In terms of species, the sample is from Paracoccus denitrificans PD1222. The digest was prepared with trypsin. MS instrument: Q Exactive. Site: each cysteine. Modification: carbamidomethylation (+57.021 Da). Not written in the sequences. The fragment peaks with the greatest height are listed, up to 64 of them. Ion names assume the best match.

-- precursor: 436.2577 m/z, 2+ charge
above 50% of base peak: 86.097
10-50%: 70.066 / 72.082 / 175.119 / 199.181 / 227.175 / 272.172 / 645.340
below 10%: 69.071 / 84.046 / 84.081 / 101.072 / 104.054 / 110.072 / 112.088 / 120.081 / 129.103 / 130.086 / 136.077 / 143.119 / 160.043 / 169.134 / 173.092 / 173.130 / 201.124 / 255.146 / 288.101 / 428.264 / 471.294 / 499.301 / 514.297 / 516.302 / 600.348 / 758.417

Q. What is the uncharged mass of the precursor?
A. The value is 870.501 Da, the product of (m/z − 1.00728) and 2.

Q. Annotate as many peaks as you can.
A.
* 175.119 = y1 +R
* 272.172 = y2 +P
* 514.297 = y4 +LE
* 645.340 = y5 +M
* 758.417 = y6 +L
* 227.175 = b2 +IL
* 471.294 = b4 +ML
* 600.348 = b5 +E
* 255.146 = y2-NH3
* 199.181 = a2
* 70.066 = imm P
* 84.046 = imm E-H2O
* 86.097 = imm L/I
* 104.054 = imm M
* 112.088 = imm R-NH3

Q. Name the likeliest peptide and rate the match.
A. ILMLEPR [99%]

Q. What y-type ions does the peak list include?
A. y1, y2, y4, y5 and y6.